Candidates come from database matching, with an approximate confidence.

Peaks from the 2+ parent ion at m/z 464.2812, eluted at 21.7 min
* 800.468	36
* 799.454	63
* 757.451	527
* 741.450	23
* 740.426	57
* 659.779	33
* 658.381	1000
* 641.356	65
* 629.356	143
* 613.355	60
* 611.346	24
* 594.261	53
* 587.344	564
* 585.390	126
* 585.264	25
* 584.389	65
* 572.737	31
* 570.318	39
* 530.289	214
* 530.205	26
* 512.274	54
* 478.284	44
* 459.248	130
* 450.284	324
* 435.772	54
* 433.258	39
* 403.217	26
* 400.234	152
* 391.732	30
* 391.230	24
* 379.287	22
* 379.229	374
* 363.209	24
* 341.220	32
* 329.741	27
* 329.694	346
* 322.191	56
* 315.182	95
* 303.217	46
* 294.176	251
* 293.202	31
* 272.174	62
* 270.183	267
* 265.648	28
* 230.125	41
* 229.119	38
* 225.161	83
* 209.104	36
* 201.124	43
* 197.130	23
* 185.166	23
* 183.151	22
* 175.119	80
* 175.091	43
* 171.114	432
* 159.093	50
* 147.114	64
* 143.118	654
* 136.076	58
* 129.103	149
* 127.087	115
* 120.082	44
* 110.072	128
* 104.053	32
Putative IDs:
* GLVAHFRK (very high, 99%)
Theoretical neutral mass: 926.5450 Da
Precursor error: +3.0 ppm
Explained intensity: 71%
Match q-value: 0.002
Protein: 3-isopropylmalate dehydratase small subunit (leuD, A0A1M6IT39)
Protein positions: 152-159
Specificity: one end was not made by the enzyme
Order not shown by the fragments: none
Ion assignments:
- 147.114: y1 +K
- 303.217: y2 +R
- 450.284: y3 +F
- 587.344: y4 +H
- 294.176: y4++
- 658.381: y5 +A
- 329.694: y5++
- 757.451: y6 +V
- 379.229: y6++
- 435.772: y7++ +L
- 171.114: b2 +GL
- 270.183: b3 +V
- 341.220: b4 +A
- 478.284: b5 +H
- 391.230: b7++ +FR
- 129.103: y1-H2O
- 433.258: y3-NH3
- 570.318: y4-NH3
- 641.356: y5-NH3
- 740.426: y6-NH3
- 143.118: a2
- 209.104: internal AH
- 512.274: internal AHFR
- 110.072: imm(H)
- 120.082: imm(F)

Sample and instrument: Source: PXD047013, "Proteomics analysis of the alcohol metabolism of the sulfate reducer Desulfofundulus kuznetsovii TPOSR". The analysed material came from Desulfofundulus sp. TPOSR. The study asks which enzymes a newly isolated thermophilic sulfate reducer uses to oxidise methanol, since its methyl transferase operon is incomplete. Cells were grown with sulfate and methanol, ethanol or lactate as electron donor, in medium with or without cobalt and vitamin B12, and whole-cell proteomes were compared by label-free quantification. Sample conditions: strain: TPOSR (DSM 110707); genome: GCF_011393055.1; material: cells; treatment: lactate (20 mM) as electron donor; time: mid-exponential phase. Enzymatic digestion was performed using trypsin. Mass spectrometer: Orbitrap Exploris 480. Fragmentation method: HCD.